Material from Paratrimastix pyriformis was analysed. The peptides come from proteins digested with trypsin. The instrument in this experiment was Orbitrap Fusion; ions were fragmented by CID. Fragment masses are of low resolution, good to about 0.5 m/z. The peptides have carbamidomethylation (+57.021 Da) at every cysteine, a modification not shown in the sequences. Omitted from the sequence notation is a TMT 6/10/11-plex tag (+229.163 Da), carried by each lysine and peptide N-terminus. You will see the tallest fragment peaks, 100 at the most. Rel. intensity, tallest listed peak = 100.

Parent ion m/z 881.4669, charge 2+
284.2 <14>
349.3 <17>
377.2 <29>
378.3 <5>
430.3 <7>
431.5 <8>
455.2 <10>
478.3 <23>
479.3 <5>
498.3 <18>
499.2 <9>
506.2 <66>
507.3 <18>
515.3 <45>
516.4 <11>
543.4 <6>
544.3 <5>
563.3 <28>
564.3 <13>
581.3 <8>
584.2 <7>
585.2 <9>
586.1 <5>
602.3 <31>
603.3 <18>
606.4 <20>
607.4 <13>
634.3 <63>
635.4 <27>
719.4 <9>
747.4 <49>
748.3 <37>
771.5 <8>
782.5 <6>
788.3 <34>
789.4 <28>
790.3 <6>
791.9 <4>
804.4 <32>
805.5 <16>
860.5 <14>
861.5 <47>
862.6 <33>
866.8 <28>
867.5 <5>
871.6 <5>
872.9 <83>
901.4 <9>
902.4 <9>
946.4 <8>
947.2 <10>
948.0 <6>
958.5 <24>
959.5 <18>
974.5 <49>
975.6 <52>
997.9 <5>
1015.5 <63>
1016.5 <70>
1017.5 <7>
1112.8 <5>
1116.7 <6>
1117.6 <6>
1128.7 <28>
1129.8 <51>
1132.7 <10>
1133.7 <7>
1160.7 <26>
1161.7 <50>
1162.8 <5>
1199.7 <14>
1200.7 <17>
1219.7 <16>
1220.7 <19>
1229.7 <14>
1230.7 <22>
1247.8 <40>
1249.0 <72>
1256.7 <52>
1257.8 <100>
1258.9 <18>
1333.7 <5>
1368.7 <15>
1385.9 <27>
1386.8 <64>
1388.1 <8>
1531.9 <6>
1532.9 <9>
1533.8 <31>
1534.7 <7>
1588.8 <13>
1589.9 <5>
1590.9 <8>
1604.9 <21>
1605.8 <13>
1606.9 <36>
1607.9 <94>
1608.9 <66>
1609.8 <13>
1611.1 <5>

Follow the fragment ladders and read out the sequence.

The precursor m/z of 881.4669 at charge 2+ translates to a neutral mass of 1760.919 Da.

y ions, from the C-terminus, starting at water plus a proton (19.018):
y(n) 515.3: +496.3 = an unassigned stretch
y(n) 602.3: +87.0 = S
y(n) 788.3: +186.0 = W
y(n) 901.4: +113.1 = L/I
y(n) 958.5: +57.1 = G
y(n) 1015.5: +57.0 = G
y(n) 1128.7: +113.2 = L/I
y(n) 1199.7: +71.0 = A
y(n) 1256.7: +57.0 = G
y(n) 1385.9: +129.2 = E
Remainder from the last y ion to MH+: 376.0 = F with the terminal +229.16

b ions, from the N-terminus, starting at a proton (1.007):
b1 377.2: +376.2 = F with the terminal +229.16
b2 506.2: +129.0 = E
b3 563.3: +57.1 = G
b4 634.3: +71.0 = A
b5 747.4: +113.1 = L/I
b6 804.4: +57.0 = G
b7 861.5: +57.1 = G
b8 974.5: +113.0 = L/I
b9 1160.7: +186.2 = W
b10 1247.8: +87.1 = S
How far from the last b ion to MH+ minus water? 496.1 = an unassigned stretch

From these steps alone: FEGALGGLWS[gap 496.3]. L = Leu or Ile.

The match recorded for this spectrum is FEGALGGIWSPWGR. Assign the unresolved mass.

496.3 = PWGR (calculated 496.255)
Total: 1760.920 Da calculated, 1760.919 Da from the precursor.

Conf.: 99%
Peak assignments:
y4	515.3
y5	602.3
y6	788.3
y7	901.4
y8	958.5
y9	1015.5
y10	1128.7
y11	1199.7
y12	1256.7
y13	1385.9
b1	377.2
b2	506.2
b3	563.3
b4	634.3
b5	747.4
b6	804.4
b7	861.5
b8	974.5
b9	1160.7
b10	1247.8
y4-NH3	498.3
y5-H2O	584.2
y5-NH3	585.2
y13-NH3	1368.7
b10-H2O	1229.7
a1	349.3
a2	478.3
a4	606.4
a5	719.4
a9	1132.7
a10	1219.7
prec-H2O++	872.9
b1 13C	378.3
b2 13C	507.3
y4 13C	516.4
b3 13C	564.3
b4 13C	635.4
b6 13C	805.5
b7 13C	862.6
y8 13C	959.5